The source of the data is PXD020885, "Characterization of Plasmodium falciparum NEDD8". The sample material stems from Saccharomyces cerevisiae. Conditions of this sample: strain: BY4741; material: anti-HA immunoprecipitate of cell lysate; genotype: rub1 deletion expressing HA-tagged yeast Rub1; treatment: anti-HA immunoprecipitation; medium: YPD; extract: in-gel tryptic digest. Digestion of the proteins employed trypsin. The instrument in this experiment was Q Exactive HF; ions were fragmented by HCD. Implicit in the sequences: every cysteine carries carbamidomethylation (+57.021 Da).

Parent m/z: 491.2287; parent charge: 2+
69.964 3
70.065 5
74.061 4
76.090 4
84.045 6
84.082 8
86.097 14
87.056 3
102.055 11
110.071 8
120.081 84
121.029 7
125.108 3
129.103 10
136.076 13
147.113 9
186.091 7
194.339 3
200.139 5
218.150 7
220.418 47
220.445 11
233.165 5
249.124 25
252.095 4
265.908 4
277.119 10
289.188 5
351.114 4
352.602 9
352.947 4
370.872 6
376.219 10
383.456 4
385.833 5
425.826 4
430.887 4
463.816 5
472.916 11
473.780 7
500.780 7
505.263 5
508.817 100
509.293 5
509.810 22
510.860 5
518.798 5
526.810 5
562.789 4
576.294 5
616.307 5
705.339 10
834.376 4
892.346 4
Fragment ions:
- y1, 147.113
- y2, 218.150
- y3, 289.188
- y4, 376.219
- y5, 505.263
- y6, 576.294
- y7, 705.339
- y8, 834.376
- b2, 277.119
- y1-18, 129.103
- y2-18, 200.139
- a2, 249.124
- E-18 immonium, 84.045
- K-17 immonium, 84.082
- E immonium, 102.055
- F immonium, 120.081
Candidate sequences:
  FEEAESAAK | confident, 99%
Modified residues: none
Mass error: -2.3 ppm
Share of listed intensity explained: 37%
Backbone bonds with an ion: 8 of 8
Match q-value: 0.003
Measured neutral mass: 980.443 Da
Order not fixed by the main ion series: none